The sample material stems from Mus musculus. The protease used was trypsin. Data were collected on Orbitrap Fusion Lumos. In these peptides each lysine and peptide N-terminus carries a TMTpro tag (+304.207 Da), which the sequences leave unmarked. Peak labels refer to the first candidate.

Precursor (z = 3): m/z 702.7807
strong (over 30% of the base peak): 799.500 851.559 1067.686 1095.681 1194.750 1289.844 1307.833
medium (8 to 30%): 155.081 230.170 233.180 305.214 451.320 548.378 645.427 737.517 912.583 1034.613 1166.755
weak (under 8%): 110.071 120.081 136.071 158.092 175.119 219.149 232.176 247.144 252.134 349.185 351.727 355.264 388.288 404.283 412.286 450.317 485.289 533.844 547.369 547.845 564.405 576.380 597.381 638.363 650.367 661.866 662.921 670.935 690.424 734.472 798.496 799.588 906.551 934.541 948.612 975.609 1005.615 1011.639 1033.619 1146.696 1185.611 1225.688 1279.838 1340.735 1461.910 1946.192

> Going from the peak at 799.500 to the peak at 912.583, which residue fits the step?
Gap 113.083: leucine or isoleucine (L/I), residue mass 113.084.

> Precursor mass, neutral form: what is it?
2105.320 Da, i.e. (m/z − 1.00728) × 3.

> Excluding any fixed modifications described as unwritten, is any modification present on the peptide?
Modifications to report: none.

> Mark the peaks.
- 451.320: y1
- 548.378: y2
- 645.427: y3
- 351.727: y4++
- 799.500: y5
- 912.583: y6
- 737.517: b1
- 851.559: b2
- 948.612: b3
- 1095.681: b4
- 1194.750: b5
- 1307.833: b6
- 1461.910: b8
- 1067.686: a4
- 1166.755: a5
- 1279.838: a6
- 155.081: int. PG
- 219.149: int. FV-CO
- 247.144: int. FV
- 252.134: int. PGP
- 349.185: int. PGPP
- 120.081: immonium F
- 305.214: cleaved tag

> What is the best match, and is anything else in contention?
{"KNPFVLPGPPK": "high, 99%"}

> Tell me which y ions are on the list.
y1, y2, y3, y4, y5 and y6.